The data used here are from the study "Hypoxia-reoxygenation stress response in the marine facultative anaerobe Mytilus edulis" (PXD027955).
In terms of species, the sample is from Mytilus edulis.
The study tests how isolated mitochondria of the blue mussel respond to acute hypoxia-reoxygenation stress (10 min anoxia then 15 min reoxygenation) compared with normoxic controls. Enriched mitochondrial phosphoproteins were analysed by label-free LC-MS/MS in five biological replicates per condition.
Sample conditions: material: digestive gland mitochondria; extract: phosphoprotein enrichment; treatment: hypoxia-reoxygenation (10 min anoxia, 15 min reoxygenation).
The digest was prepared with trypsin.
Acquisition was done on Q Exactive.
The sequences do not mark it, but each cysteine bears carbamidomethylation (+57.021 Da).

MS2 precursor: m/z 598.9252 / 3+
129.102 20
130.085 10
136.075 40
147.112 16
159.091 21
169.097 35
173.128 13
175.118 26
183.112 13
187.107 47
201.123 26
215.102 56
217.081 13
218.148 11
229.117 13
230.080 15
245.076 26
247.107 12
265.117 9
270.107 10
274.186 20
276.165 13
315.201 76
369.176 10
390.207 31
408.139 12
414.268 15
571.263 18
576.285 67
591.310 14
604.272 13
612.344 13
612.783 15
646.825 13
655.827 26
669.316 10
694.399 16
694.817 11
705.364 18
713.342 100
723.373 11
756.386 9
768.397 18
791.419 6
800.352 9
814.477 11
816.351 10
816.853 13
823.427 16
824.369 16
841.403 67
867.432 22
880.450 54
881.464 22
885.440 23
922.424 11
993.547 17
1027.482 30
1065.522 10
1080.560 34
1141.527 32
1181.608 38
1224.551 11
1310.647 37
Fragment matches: 175.118 y1 | 276.165 y2 | 390.207 y3 | 576.285 y4 | 713.342 y5 | 841.403 y6 | 1027.482 y7 | 1141.527 y8 | 571.263 y8++ | 215.102 b2 | 824.369 y6-NH3 | 1224.551 y9-CH4SO | 187.107 a2 | 408.139 internal-DEY | 136.075 Y immonium | 159.091 W immonium
Suggested sequence: VDEYM[Oxidation]NWQHWNTR
Probability: 99%
Chemical formula: C79H107N23O24S; Mass error: -2.4 ppm; Explained intensity: 40%; Backbone bonds with an ion: 9 of 12; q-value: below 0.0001; Protein match: GST (MEDL_23377, A0A8S3RSB2); Species: Mytilus edulis; Neutral mass: 1793.754 Da; Order taken from the database: V1-D2, E3-M5
Likely co-fragmented peptide: EVIRDQSGPTIWVPAK (3+), giving 147.112 y1 | 218.148 y2 | 229.117 b2 | 315.201 y3 | 414.268 y4 | 814.477 y7 | 885.440 b8